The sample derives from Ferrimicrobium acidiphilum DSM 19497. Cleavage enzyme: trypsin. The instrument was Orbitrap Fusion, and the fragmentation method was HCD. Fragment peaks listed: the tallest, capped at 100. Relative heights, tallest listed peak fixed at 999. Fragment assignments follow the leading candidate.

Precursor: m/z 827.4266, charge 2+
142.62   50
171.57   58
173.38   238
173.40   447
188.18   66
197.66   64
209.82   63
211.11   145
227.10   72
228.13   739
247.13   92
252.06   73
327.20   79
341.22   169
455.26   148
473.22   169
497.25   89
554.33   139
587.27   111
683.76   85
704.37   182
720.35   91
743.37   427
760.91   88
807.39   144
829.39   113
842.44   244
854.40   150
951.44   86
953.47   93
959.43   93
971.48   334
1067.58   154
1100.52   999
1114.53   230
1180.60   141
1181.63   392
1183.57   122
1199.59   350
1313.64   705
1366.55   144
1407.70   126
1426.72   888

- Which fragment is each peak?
  247.13 y(2); 473.22 y(4); 587.27 y(5); 743.37 y(6); 842.44 y(7); 971.48 y(8); 1100.52 y(9); 1199.59 y(10); 1313.64 y(11); 1426.72 y(12); 228.13 b(2); 341.22 b(3); 455.26 b(4); 554.33 b(5); 1067.58 b(9); 1181.63 b(10); 704.37 b(12)^2+; 760.91 b(13)^2+; 953.47 y(8)-18; 211.11 b(2)-17; 227.10 PE internal; 327.20 LNV internal; 497.25 RNPE internal

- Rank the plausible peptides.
  VQLNVEEVRNPELD
Confidence in the match: 0.99

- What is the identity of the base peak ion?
  Peak at m/z 1100.52, assigned y(9): the last 9 residues (EEVRNPELD), charge 1+.